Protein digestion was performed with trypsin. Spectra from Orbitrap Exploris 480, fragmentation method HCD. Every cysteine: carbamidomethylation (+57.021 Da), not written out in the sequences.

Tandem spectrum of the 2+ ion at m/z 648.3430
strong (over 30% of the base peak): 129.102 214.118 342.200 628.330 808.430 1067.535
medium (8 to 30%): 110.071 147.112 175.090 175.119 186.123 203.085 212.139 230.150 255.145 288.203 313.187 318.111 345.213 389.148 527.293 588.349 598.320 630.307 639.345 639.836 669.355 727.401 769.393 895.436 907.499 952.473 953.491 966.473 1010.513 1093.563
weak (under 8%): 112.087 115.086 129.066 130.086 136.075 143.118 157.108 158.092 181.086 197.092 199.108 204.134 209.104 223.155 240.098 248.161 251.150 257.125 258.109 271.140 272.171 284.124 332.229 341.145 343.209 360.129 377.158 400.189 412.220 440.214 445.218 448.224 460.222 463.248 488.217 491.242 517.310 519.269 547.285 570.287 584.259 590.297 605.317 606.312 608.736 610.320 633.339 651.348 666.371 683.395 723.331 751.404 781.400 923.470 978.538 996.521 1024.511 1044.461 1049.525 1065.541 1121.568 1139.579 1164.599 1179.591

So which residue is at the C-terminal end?
Arginine (R)

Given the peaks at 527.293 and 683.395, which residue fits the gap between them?
The observed gap, 156.102, agrees with the residue mass of arginine (R), 156.101.

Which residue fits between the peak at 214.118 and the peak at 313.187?
With a residue mass of 99.068, valine (V) matches the gap of 99.069.

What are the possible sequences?
VNVANDRPSAPR [99%]

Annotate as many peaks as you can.
175.119 is y1, 272.171 is y2, 343.209 is y3, 527.293 is y5, 683.395 is y6, 342.200 is y6²⁺, 214.118 is b2, 313.187 is b3, 769.393 is b7, 1024.511 is b10, 1121.568 is b11, 157.108 is y1-H2O, 158.092 is y1-NH3, 255.145 is y2-NH3, 666.371 is y6-NH3, 781.400 is y7-NH3, 895.436 is y8-NH3, 448.224 is y8-NH3²⁺, 966.473 is y9-NH3, 1065.541 is y10-NH3, 1179.591 is y11-NH3, 590.297 is y11-NH3²⁺, 197.092 is b2-NH3, 186.123 is a2, 996.521 is a10, 639.836 is precursor-NH3²⁺, 112.087 is Imm-R-NH3

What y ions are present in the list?
y1, y2, y3, y5 and y6.